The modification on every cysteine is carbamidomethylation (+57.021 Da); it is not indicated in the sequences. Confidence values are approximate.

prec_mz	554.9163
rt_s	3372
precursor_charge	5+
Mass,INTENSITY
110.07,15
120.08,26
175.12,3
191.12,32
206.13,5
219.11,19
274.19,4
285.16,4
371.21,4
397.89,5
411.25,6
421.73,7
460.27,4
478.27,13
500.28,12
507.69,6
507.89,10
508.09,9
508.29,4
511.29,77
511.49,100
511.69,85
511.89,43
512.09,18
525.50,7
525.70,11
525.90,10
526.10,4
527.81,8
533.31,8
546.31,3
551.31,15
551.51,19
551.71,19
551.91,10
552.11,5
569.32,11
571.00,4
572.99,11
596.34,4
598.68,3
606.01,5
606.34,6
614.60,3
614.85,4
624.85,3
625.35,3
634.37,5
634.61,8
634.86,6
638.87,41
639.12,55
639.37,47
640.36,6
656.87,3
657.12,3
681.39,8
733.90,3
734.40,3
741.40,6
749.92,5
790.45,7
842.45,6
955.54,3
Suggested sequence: FAPTKRWHIDTILHVLTTAGTHVR (prob. 0.99)
Chemical formula: C127H200N38O32
Share of listed intensity explained: 70%
Backbone bonds with an ion: 13 of 23
Protein: AP-1 complex subunit gamma-like 2 (AP1G2, O75843)
Residues: 412-435
Organism: Homo sapiens
Neutral mass: 2769.545 Da
Peak assignments: 511.49 [y22(5+) iso1], 511.69 [y22(5+) iso2], 511.29 [y22(5+)], 511.89 [y22(5+) iso3], 191.12 [a2], 120.08 [imm F], 551.51 [parent-NH3(5+)], 219.11 [b2], 551.71 [parent-NH3(5+) iso1], 110.07 [imm H], 551.31 [parent-H2O(5+)], 478.27 [y9(2+)], 572.99 [b14(3+)], 525.70 [y23(5+) iso1], 569.32 [y5], 525.90 [y23(5+) iso2], 551.91 [parent-NH3(5+) iso2], 527.81 [y10(2+)], 421.73 [y8(2+)], 525.50 [y23(5+)], 790.45 [b13(2+)], 640.36 [y6], 842.45 [y8], 411.25 [y3], 606.34 [b15(3+) iso1], 741.40 [y7], 397.89 [y11(3+)], 552.11 [parent-NH3(5+) iso3], 206.13 [y3(2+)], 606.01 [b15(3+)], 596.34 [y11(2+)], 274.19 [y2], 526.10 [y23(5+) iso3], 285.16 [y5(2+)], 371.21 [y7(2+)], 734.40 [b12(2+) iso1], 955.54 [y9], 733.90 [b12(2+)], 175.12 [y1]

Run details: This sample is of Homo sapiens origin. Digestion: trypsin. Spectra were acquired by HCD fragmentation.